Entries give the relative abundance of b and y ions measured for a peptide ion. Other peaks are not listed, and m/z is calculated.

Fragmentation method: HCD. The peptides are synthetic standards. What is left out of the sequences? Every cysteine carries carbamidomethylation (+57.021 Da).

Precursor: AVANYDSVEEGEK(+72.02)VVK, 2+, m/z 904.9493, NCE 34
(147.113) 395 (y1)
(171.113) 895 (b2)
(242.150) 297 (b3)
(246.181) 261 (y2)
(345.250) 215 (y3)
(356.193) 171 (b4)
(519.256) 191 (b5)
(545.366) 337 (y4)
(674.408) 74 (y5)
(731.430) 581 (y6)
(860.472) 425 (y7)
(989.515) 919 (y8)
(1088.583) 424 (y9)
(1175.615) 776 (y10)
(1290.642) 999 (y11)
(1453.706) 310 (y12)
(1567.749) 96 (y13)
(1638.786) 143 (y14)

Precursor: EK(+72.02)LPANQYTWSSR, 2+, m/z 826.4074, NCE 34
(175.119) 105 (y1)
(262.151) 18 (y2)
(330.166) 334 (b2)
(349.183) 53 (y3)
(443.250) 105 (b3)
(535.262) 56 (y4)
(605.286) 94 (y10^2)
(636.310) 85 (y5)
(661.828) 14 (y11^2)
(799.373) 94 (y6)
(927.432) 61 (y7)
(1041.475) 132 (y8)
(1112.512) 88 (y9)
(1117.552) 24 (b9)
(1209.565) 999 (y10)
(1322.649) 174 (y11)

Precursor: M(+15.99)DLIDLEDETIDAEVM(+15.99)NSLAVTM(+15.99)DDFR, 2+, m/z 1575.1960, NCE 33
(175.119) 217 (y1)
(263.070) 460 (b2)
(322.187) 543 (y2)
(376.154) 999 (b3)
(604.265) 351 (b5)
(800.324) 401 (y6)
(899.393) 204 (y7)
(970.430) 259 (y8)

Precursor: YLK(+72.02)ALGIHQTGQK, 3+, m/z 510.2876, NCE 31
(147.113) 414 (y1)
(275.171) 43 (y2)
(277.155) 211 (b2)
(332.193) 128 (y3)
(349.683) 243 (y6^2)
(406.225) 64 (y7^2)
(433.241) 260 (y4)
(434.735) 235 (y8^2)
(477.271) 211 (b3)
(484.782) 18 (b8^2)
(491.277) 315 (y9^2)
(526.796) 544 (y10^2)
(548.308) 62 (b4)
(561.299) 208 (y5)
(599.335) 5 (b10^2)
(626.854) 999 (y11^2)
(661.392) 17 (b5)
(683.396) 238 (y12^2)
(698.358) 450 (y6)
(718.413) 66 (b6)
(811.442) 74 (y7)
(831.497) 10 (b7)
(868.464) 405 (y8)
(968.556) 3 (b8)
(981.548) 270 (y9)
(1052.585) 187 (y10)
(1252.701) 4 (y11)
(1254.684) 7 (b11)

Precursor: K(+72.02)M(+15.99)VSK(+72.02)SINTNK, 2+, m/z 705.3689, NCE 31
(147.113) 484 (y1)
(261.156) 237 (y2)
(295.169) 89 (y5^2)
(348.159) 999 (b2)
(362.203) 123 (y3)
(411.207) 117 (b6^2)
(447.227) 328 (b3)
(476.246) 597 (y4)
(531.793) 19 (y9^2)
(534.259) 31 (b4)
(575.295) 76 (b9^2)
(589.330) 79 (y5)
(632.316) 41 (b10^2)
(676.362) 676 (y6)
(734.375) 61 (b5)
(821.407) 205 (b6)
(876.479) 301 (y7)
(934.491) 32 (b7)
(963.511) 579 (y8)
(1048.534) 16 (b8)
(1062.579) 950 (y9)
(1209.614) 34 (y10)

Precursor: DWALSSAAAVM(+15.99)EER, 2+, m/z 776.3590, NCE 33
(175.119) 299 (y1)
(302.114) 999 (b2)
(304.162) 130 (y2)
(373.151) 859 (b3)
(433.204) 46 (y3)
(486.235) 65 (b4)
(580.240) 109 (y4)
(679.308) 147 (y5)
(750.345) 214 (y6)
(821.382) 263 (y7)
(892.419) 208 (y8)
(979.451) 302 (y9)
(1066.483) 617 (y10)
(1179.567) 246 (y11)
(1250.604) 118 (y12)

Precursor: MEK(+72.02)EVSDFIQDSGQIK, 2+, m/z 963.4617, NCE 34
(147.113) 175 (y1)
(260.197) 152 (y2)
(261.090) 114 (b2)
(388.255) 38 (y3)
(445.277) 259 (y4)
(461.206) 756 (b3)
(532.309) 540 (y5)
(590.249) 354 (b4)
(647.336) 333 (y6)
(689.317) 82 (b5)
(733.362) 27 (y13^2)
(775.394) 365 (y7)
(888.479) 286 (y8)
(891.376) 50 (b7)
(1035.547) 337 (y9)
(1038.445) 31 (b8)
(1150.574) 287 (y10)
(1237.606) 999 (y11)
(1336.674) 576 (y12)
(1465.717) 313 (y13)
(1665.833) 33 (y14)

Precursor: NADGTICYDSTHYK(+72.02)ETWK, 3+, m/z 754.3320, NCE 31
(147.113) 264 (y1)
(186.087) 999 (b2)
(282.145) 10 (y4^2)
(301.114) 187 (b3)
(333.192) 312 (y2)
(358.136) 63 (b4)
(434.240) 220 (y3)
(463.735) 18 (y6^2)
(532.264) 102 (y7^2)
(563.282) 146 (y4)
(582.788) 20 (y8^2)
(626.304) 122 (y9^2)
(683.817) 79 (y10^2)
(749.799) 11 (b13^2)
(763.398) 172 (y5)
(765.349) 180 (y11^2)
(901.906) 37 (y13^2)
(914.378) 5 (b15^2)
(926.462) 184 (y6)
(964.902) 5 (b16^2)
(980.941) 94 (y15^2)
(1057.942) 230 (b17^2)
(1063.521) 147 (y7)
(1097.420) 5 (b10)
(1164.568) 90 (y8)
(1198.468) 1 (b11)
(1251.600) 82 (y9)
(1366.627) 116 (y10)
(1529.691) 136 (y11)
(1827.749) 4 (b15)

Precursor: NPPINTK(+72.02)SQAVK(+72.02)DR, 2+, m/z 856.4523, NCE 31
(175.119) 561 (y1)
(212.103) 678 (b2)
(290.146) 321 (y2)
(309.156) 491 (b3)
(422.240) 402 (b4)
(490.262) 373 (y3)
(536.283) 83 (b5)
(538.291) 18 (y8^2)
(588.815) 45 (y9^2)
(589.330) 356 (y4)
(637.330) 173 (b6)
(660.367) 435 (y5)
(750.904) 223 (y12^2)
(788.426) 362 (y6)
(799.431) 862 (y13^2)
(837.446) 38 (b7)
(875.458) 999 (y7)
(1052.537) 36 (b9)
(1075.574) 239 (y8)
(1123.574) 34 (b10)
(1176.622) 231 (y9)
(1222.643) 30 (b11)
(1290.665) 477 (y10)
(1403.749) 74 (y11)
(1500.802) 311 (y12)

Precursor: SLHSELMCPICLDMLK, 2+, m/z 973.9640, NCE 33
(147.113) 393 (y1)
(201.123) 120 (b2)
(260.197) 291 (y2)
(338.182) 999 (b3)
(391.237) 240 (y3)
(425.214) 267 (b4)
(479.710) 60 (b8^2)
(506.264) 289 (y4)
(554.257) 574 (b5)
(584.778) 50 (b10^2)
(619.348) 180 (y5)
(667.341) 491 (b6)
(697.339) 45 (y11^2)
(779.379) 527 (y6)
(798.381) 297 (b7)
(873.906) 225 (y14^2)
(892.463) 80 (y7)
(958.412) 446 (b8)
(989.516) 829 (y8)
(1149.547) 520 (y9)
(1168.549) 174 (b10)
(1280.587) 500 (y10)
(1393.671) 330 (y11)
(1522.714) 244 (y12)
(1556.691) 130 (b13)
(1609.746) 521 (y13)
(1746.805) 64 (y14)

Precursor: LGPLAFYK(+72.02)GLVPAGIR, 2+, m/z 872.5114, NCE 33
(171.113) 20 (b2)
(175.119) 128 (y1)
(268.166) 334 (b3)
(288.203) 18 (y2)
(345.224) 41 (y3)
(381.250) 59 (b4)
(416.262) 25 (y4)
(452.287) 132 (b5)
(491.806) 9 (y9^2)
(513.314) 792 (y5)
(573.338) 8 (y10^2)
(599.355) 67 (b6)
(612.383) 214 (y6)
(616.358) 6 (b11^2)
(725.467) 116 (y7)
(762.419) 37 (b7)
(782.488) 958 (y8)
(787.459) 21 (y14^2)
(962.535) 43 (b8)
(982.604) 639 (y9)
(1019.556) 27 (b9)
(1132.640) 24 (b10)
(1145.668) 897 (y10)
(1231.708) 11 (b11)
(1292.736) 999 (y11)
(1363.773) 525 (y12)
(1476.857) 71 (y13)
(1573.910) 15 (y14)
(1630.932) 6 (y15)

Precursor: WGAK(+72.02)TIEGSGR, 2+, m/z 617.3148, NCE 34
(175.119) 89 (y1)
(232.140) 42 (y2)
(244.108) 260 (b2)
(315.145) 145 (b3)
(319.172) 38 (y3)
(376.194) 400 (y4)
(460.246) 37 (y8^2)
(505.237) 411 (y5)
(515.261) 62 (b4)
(616.309) 10 (b5)
(618.321) 463 (y6)
(719.368) 999 (y7)
(919.484) 408 (y8)
(990.521) 300 (y9)
(1047.543) 729 (y10)

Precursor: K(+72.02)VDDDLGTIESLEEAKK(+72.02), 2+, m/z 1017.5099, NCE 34
(219.134) 545 (y1)
(300.192) 999 (b2)
(347.229) 570 (y2)
(418.266) 346 (y3)
(530.246) 314 (b4)
(547.309) 368 (y4)
(676.351) 312 (y5)
(876.467) 539 (y7)
(1005.510) 457 (y8)
(1276.663) 449 (y11)